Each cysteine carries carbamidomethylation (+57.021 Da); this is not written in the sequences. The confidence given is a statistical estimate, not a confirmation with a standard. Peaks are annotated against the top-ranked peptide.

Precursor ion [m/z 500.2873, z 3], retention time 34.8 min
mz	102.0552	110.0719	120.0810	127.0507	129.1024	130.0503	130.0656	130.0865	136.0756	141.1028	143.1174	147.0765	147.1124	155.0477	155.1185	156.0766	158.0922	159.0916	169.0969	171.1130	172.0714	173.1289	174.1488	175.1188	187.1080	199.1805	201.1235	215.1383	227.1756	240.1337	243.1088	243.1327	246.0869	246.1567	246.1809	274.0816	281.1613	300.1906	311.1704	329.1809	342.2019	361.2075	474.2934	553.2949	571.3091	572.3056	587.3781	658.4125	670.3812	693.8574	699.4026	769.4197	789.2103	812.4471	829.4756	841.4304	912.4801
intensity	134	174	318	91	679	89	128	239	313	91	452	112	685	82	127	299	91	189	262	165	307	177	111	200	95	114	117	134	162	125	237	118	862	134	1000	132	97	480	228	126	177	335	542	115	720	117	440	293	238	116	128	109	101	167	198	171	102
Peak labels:
y1+: 147.11
y2+: 246.18
y3+: 361.21
y4+: 474.29
y5+: 587.38
y6+: 658.41
y8+: 829.48
b5+: 571.31
b6+: 670.38
b8+: 841.43
b9+: 912.48
y1-H2O+: 129.10
y1-NH3+: 130.09
y8-NH3+: 812.45
b2-H2O+: 240.13
b5-H2O+: 553.29
int. GNA: 243.11
int. LID: 342.20
E immonium: 102.06
Leading candidate: KELEAVGNALIDVK, near certain
PTMs: none; Molecular formula: C66H115N17O22; Monoisotopic mass: 1497.8403 Da; Mass error: -0.1 ppm; Bond coverage: 8 of 13; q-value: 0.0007; Precursor neutral mass: 1497.840 Da

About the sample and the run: Proteolysis was carried out with trypsin. The instrument was Q Exactive HF, and the fragmentation method was HCD.